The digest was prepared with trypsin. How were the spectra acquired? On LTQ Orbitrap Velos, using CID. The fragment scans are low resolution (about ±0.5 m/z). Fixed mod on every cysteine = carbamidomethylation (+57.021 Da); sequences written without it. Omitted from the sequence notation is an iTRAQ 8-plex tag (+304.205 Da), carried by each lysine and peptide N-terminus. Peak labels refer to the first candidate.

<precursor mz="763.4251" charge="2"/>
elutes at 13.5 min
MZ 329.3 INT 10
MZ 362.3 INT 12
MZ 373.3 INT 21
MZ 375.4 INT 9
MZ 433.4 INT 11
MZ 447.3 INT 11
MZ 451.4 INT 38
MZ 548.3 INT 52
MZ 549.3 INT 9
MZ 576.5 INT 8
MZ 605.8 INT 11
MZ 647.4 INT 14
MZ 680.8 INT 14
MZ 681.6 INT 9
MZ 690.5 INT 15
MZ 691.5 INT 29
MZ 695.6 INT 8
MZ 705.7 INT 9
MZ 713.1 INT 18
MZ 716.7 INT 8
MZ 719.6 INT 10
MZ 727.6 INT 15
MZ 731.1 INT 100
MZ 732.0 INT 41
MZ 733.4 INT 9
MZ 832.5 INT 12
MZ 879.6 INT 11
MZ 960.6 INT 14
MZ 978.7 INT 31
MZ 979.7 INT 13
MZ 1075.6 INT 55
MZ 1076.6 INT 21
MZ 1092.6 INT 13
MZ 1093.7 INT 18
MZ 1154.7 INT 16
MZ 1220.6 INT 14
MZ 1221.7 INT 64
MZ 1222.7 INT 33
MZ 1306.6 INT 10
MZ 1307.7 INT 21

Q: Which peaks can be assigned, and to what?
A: y1 +K 451.4 | y5 879.6 | y6 +V 978.7 | y7 +D 1093.7 | b1 +G 362.3 | b2 +A 433.4 | b3 +D 548.3 | b4 +V 647.4 | b6 +NA 832.5 | b7 +Q 960.6 | b8 +D 1075.6 | b3 M+1 549.3 | y6 M+1 979.7

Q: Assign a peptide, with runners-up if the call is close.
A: GADVNAQDK (near certain)

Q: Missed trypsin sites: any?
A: There are none.